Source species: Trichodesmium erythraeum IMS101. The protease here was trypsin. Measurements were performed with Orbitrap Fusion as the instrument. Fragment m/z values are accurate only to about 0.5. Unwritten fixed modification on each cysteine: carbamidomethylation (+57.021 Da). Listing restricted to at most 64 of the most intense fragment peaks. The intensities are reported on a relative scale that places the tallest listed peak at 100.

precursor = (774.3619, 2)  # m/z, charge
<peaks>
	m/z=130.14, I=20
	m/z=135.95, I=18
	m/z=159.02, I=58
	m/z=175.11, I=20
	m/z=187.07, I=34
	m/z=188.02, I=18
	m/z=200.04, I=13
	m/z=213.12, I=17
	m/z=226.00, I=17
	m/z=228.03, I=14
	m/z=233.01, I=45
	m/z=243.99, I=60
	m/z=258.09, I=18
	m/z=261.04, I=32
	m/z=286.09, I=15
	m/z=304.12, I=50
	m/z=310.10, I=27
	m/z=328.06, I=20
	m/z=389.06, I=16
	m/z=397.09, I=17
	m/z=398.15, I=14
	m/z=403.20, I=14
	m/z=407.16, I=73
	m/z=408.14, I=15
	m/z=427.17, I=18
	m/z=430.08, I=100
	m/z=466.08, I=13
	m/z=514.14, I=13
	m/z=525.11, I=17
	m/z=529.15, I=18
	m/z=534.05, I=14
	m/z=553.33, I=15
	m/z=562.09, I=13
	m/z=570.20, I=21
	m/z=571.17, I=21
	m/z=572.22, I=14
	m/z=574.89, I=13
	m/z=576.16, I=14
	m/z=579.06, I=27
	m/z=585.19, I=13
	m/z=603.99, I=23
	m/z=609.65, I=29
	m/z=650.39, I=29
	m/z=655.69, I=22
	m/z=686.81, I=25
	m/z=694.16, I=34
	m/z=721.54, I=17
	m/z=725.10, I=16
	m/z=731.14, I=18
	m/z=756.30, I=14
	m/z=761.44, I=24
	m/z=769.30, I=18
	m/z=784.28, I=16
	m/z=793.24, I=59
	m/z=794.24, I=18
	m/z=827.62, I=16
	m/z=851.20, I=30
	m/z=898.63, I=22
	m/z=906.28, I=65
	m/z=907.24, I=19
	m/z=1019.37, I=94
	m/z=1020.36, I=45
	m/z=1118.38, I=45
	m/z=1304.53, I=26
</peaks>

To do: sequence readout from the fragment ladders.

The precursor has m/z 774.3619 and charge 2+, which gives a neutral mass of 1546.709 Da.

Starting from water plus a proton (19.018), the y series reads from the C-terminus:
y1 175.11: +156.09 = R
y2 304.12: +129.01 = E
y4 579.06: +274.94 = perhaps C(+57.02) + D, or F + K/Q, or K/Q + M(+15.99) (order unknown)
y5 694.16: +115.10 = D
y6 793.24: +99.08 = V
y7 906.28: +113.04 = L/I
y8 1019.37: +113.09 = L/I
y9 1118.38: +99.01 = V
y10 1304.53: +186.15 = W
From: last y ion; to: whole peptide (MH+); difference: 243.19 = perhaps D + K/Q, or E + N, or G + W, or R + S (order unknown)

b fragments, read from the N-terminus, starting with one proton (1.007):
b2 243.99: +242.98 = perhaps D + K/Q, or E + N, or G + W, or R + S (order unknown)
b3 430.08: +186.09 = W
b4 529.15: +99.07 = V

Together the steps give <gap 242.98>WVLLVD<gap 274.94>ER, with each open stretch written as its mass. L stands for leucine or isoleucine, which have the same mass.

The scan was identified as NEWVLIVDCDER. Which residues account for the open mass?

242.98: NE, 243.086 by calculation
274.94: C[+57.0215]D, 275.058 by calculation
Calculated mass 1546.709 Da; observed 1546.709 Da.

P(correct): 0.99
Identified fragments: 159.02 imm W, 175.11 y1, 226.00 b2-H2O, 243.99 b2, 286.09 y2-H2O, 304.12 y2, 397.09 y6++, 430.08 b3, 529.15 b4, 562.09 y4-NH3, 579.06 y4, 694.16 y5, 793.24 y6, 794.24 y6 M+1, 906.28 y7, 907.24 y7 M+1, 1019.37 y8, 1020.36 y8 M+1, 1118.38 y9, 1304.53 y10